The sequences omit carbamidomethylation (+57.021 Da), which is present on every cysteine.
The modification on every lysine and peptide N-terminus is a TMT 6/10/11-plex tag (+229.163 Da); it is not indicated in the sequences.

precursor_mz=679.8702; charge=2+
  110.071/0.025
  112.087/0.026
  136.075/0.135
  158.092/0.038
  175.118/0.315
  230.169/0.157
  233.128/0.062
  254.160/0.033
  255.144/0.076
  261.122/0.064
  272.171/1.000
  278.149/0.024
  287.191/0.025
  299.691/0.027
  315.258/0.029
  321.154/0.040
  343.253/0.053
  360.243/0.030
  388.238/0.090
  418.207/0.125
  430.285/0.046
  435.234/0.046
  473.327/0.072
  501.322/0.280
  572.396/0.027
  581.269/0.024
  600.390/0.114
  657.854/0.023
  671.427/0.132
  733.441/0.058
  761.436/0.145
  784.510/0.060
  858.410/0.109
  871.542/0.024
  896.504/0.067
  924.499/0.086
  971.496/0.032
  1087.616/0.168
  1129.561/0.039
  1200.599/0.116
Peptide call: GTLPYYPYR [0.98]
PTMs: only the fixed ones | Formula: C63[13C]4H96N13[15N]O16 | Calculated monoisotopic mass: 1357.7233 Da | Bonds covered: 6 of 8 | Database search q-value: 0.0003
Assignments:
- y1, 175.118
- b3, 501.322
- whole tag, 230.169
- b5, 761.436
- imm(Y), 136.075
- y3-NH3, 418.207
- y6, 858.410
- b2, 388.238
- b6, 924.499
- a3, 473.327
- a6, 896.504
- a5, 733.441
- y3, 435.234
- y2-NH3, 321.154
- y1-NH3, 158.092
- y7, 971.496
- a2, 360.243
- imm(R-NH3), 112.087
- b1, 287.191
- y4-NH3, 581.269

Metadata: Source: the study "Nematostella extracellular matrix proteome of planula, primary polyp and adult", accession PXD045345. The analysed material came from Nematostella vectensis. Sample conditions: material: decellularized mesoglea (extracellular matrix). Proteolytic enzyme: trypsin. The measurements were made on Q Exactive.